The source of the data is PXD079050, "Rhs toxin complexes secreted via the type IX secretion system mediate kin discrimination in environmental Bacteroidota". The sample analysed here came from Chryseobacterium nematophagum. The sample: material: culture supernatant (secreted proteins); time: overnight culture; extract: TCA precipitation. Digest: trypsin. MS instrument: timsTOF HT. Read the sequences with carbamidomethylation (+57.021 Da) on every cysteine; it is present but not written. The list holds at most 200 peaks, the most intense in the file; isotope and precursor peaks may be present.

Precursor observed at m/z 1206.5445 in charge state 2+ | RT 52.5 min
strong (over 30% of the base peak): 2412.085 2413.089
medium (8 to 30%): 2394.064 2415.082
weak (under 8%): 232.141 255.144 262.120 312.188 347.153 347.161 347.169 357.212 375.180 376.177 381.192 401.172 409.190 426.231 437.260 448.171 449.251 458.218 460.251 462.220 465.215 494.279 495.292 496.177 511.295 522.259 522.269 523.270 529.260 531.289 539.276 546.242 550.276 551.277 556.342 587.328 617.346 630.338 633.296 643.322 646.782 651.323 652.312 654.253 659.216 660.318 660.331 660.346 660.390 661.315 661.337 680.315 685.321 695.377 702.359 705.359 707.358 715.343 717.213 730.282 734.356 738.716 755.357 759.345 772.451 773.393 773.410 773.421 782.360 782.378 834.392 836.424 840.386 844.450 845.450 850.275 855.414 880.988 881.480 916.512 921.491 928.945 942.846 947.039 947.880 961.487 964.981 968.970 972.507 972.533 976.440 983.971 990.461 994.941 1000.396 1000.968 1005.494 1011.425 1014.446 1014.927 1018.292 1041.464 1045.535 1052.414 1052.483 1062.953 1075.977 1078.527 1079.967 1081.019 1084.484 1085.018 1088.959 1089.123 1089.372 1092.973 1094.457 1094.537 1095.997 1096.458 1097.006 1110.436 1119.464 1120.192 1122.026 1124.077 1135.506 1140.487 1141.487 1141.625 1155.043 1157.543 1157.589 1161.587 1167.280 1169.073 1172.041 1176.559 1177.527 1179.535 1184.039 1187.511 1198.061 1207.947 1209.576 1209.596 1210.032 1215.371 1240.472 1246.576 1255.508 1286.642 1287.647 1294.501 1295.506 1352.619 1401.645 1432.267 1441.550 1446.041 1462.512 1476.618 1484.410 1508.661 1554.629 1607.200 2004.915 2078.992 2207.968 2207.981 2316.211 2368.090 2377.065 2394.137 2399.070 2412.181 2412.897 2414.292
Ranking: {"GFGFIEMNDDEGQQAIEALN(+0.98)GR": "85%", "something else": "15%"}
Calculated monoisotopic mass: 2411.0700 Da
Error: +1.9 ppm
Intensity explained: 70%
Source protein: RNA-binding protein (D1631_10345, A0A3M7TI25)
Location: 43-64
Organism: Chryseobacterium nematophagum
Residues whose order the peaks leave open: G1-F2, N8-D9, G12-Q13, G21-R22
What each peak is: 232.141 [y2], 262.120 [b3], 347.169 [y3], 381.192 [a4], 409.190 [b4], 460.251 [y4], 494.279 [a5], 522.269 [b5], 531.289 [y5], 633.296 [b6-H2O], 651.323 [b6], 660.331 [y6], 773.410 [y7], 782.360 [b7], 844.450 [y8], 845.450 [y8 M+1], 972.507 [y9], 1011.425 [b9], 1075.977 [y19(2+)], 1095.997 [y20-NH3(2+)], 1157.589 [y11], 1255.508 [b11], 1286.642 [y12], 1287.647 [y12 M+1], 1294.501 [b12-H2O], 1295.506 [b12-NH3], 1401.645 [y13], 2207.981 [y20], 2412.085 [parent], 2413.089 [parent M+1]